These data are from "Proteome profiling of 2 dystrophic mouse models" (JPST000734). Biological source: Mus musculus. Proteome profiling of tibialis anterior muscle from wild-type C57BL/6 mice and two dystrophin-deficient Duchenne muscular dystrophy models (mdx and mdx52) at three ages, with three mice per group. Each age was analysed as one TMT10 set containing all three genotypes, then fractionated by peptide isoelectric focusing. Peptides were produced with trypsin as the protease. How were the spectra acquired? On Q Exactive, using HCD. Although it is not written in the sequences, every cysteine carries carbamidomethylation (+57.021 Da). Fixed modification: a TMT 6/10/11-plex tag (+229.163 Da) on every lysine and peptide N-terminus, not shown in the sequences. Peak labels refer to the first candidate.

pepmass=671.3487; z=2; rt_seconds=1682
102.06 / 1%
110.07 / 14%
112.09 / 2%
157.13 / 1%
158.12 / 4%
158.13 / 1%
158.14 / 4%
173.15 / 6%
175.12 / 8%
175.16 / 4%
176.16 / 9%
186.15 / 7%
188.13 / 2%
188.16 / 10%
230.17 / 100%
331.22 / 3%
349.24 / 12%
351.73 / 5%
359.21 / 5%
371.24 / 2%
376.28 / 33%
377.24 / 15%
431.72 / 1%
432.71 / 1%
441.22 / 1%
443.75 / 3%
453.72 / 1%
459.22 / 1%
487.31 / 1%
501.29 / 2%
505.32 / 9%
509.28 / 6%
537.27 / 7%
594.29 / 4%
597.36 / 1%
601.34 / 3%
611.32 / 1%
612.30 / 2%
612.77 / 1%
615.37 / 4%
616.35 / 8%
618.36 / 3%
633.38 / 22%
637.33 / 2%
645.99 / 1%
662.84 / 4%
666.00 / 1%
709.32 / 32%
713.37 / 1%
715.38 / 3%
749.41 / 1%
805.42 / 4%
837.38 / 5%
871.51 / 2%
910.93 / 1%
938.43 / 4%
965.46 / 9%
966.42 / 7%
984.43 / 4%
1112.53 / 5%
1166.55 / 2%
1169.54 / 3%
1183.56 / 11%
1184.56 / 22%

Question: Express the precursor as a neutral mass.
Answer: M = (m/z − 1.00728) × 2 = 1340.683 Da.

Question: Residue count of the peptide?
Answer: It contains 7 residues.

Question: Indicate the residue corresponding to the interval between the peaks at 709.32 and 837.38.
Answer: It works out to 128.06, which fits glutamine (Q) (residue mass 128.06).

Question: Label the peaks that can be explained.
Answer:
- 376.28: y1 +K
- 505.32: y2 +E
- 633.38: y3 +Q
- 805.42: y5 +GD
- 965.46: y6 +C
- 377.24: b1 +F
- 537.27: b2 +C
- 594.29: b3 +G
- 709.32: b4 +D
- 837.38: b5 +Q
- 966.42: b6 +E
- 487.31: y2-H2O
- 615.37: y3-H2O
- 616.35: y3-NH3
- 349.24: a1
- 509.28: a2
- 938.43: a6
- 662.84: precursor-NH3^2
- 102.06: imm. E
- 230.17: tag ion

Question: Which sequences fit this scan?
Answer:
* FCGDQEK | 99%

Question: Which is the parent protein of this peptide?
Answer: GDP-fucose protein O-fucosyltransferase 2 (Pofut2, Q8VHI3), residues 411 to 417.

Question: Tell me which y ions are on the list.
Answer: y1, y2, y3, y5 and y6.